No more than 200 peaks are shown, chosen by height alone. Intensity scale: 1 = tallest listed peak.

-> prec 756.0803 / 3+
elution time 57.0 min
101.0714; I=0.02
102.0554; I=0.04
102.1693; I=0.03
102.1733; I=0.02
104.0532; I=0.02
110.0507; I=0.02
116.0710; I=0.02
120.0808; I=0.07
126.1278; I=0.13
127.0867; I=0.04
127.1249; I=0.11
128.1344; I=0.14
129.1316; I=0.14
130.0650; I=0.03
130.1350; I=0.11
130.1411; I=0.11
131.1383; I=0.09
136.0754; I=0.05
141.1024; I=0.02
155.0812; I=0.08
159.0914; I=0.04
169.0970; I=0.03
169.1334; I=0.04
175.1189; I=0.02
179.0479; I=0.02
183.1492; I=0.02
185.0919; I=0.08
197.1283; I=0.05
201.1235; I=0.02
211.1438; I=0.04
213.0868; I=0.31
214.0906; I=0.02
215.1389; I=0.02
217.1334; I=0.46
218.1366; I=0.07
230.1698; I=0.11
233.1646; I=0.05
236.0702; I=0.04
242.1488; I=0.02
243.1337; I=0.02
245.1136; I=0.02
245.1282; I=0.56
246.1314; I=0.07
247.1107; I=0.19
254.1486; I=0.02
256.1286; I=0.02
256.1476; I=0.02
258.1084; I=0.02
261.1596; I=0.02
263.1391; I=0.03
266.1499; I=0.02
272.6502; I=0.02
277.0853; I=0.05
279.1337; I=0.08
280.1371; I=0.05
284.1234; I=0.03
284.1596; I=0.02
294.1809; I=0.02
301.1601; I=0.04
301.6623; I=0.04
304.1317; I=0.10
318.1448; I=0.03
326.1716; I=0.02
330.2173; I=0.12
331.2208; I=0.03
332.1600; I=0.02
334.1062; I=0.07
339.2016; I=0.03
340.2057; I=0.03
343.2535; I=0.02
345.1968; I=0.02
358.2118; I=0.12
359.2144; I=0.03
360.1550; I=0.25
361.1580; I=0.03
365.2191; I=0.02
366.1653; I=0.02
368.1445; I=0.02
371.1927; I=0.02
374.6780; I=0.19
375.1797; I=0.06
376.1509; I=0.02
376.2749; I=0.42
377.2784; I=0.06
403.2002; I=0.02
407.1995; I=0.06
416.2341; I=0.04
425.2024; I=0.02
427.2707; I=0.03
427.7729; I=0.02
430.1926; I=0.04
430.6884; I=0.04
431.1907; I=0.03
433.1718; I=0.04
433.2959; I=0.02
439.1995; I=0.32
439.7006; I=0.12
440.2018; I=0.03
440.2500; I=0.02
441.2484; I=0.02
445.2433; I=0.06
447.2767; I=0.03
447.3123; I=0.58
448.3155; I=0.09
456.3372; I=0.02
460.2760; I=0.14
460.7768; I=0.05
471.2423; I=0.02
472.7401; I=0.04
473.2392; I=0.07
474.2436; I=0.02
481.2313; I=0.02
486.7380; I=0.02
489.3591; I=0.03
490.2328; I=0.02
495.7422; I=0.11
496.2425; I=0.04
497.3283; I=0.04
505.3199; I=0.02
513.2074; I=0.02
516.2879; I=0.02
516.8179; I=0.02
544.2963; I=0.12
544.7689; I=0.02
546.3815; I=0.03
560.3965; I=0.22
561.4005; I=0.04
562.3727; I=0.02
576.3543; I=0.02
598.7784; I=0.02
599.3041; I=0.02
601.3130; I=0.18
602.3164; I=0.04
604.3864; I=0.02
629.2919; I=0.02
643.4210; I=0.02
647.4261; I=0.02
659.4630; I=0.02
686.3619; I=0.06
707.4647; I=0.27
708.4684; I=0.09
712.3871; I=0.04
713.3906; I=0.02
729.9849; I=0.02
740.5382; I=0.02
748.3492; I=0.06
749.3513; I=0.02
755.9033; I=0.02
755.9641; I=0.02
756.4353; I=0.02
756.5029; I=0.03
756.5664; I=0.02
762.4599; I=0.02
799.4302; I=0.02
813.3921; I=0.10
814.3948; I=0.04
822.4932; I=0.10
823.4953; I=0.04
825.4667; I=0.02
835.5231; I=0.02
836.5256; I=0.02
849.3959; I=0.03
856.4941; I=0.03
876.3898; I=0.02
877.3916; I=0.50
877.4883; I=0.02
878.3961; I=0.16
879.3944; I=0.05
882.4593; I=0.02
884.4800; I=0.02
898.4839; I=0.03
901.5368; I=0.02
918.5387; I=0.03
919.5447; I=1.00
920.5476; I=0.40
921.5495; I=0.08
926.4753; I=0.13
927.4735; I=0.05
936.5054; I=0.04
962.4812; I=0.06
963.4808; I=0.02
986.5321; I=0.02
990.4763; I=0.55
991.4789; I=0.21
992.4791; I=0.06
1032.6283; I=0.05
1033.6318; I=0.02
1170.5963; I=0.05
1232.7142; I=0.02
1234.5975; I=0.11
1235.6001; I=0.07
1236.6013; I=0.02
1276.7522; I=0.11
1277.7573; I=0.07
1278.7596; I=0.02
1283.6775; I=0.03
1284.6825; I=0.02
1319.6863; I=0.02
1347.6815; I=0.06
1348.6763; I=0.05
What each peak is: y1 +K(tmt) 376.27; y2 +A 447.31; y3 +L 560.40; y4 +F 707.46; y5 +D 822.49; y6 +P 919.54; y6++ 460.28; y7 +I 1032.63; y7++ 516.82; y9 +PF 1276.75; b1 +(tmt)-D 345.20; b2 +A 416.23; b3 +Q 544.30; b4 +G 601.31; b5 +M(ox) 748.35; b6 +E 877.39; b7 +L 990.48; b9 +PF 1234.60; b10 +I 1347.68; y6-H2O 901.54; b6-CH4SO 813.39; b7-CH4SO 926.48; b9-CH4SO 1170.60; b10-CH4SO 1283.68; a6 849.40; a7 962.48; a10 1319.69; LP-CO internal 183.15; PD-CO internal 185.09; LP internal 211.14; PD internal 213.09; EL-CO internal 215.14; PF-CO internal 217.13; FI-CO internal 233.16; EL internal 243.13; PF internal 245.13; FI internal 261.16; M(ox)E internal 277.09; IPD internal 326.17; GM(ox)E internal 334.11; LPF internal 358.21; PDF internal 360.16; FIPD internal 473.24; imm. Q 101.07; imm. E 102.06; imm. M 104.05; imm. F 120.08; cleaved tag 230.17; reporter ion 126.13; reporter ion 127.12; reporter ion 128.13; reporter ion 129.13; reporter ion 130.14; reporter ion 130.14; reporter ion 131.14; PD internal M+1 214.09; PF-CO internal M+1 218.14; PF internal M+1 246.13; LPF internal M+1 359.21; PDF internal M+1 361.16; y1 M+1 377.28; y2 M+1 448.32; y6++ M+1 460.78; FIPD internal M+1 474.24; y3 M+1 561.40; b4 M+1 602.32; y4 M+1 708.47; b5 M+1 749.35; b6-CH4SO M+1 814.39; y5 M+1 823.50; b6 M+1 878.40; b6 M+2 879.39; y6 M+1 920.55; y6 M+2 921.55; b7-CH4SO M+1 927.47; a7 M+1 963.48; b7 M+1 991.48; b7 M+2 992.48; y7 M+1 1033.63; b9 M+1 1235.60; b9 M+2 1236.60; y9 M+1 1277.76; y9 M+2 1278.76; b10-CH4SO M+1 1284.68; b10 M+1 1348.68
Call: (tmt)-DAQGM(ox)ELPFIPDFLAK(tmt)
Confidence: very high
Close rivals: nothing close
PTMs: a TMT 6/10/11-plex tag on the N-terminus, oxidation on M5 and a TMT 6/10/11-plex tag on K16; Elemental formula: C99[13C]8H166N20[15N]2O29S; Precursor mass error: +3.1 ppm; Intensity explained: 72%; Order not shown by the fragments: P8-F9

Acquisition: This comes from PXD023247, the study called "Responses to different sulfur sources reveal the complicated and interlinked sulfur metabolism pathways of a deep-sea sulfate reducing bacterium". The analysed material came from Oceanidesulfovibrio marinus. Peptides were produced with trypsin as the protease. The instrument was Q Exactive Plus, and the fragmentation method was HCD.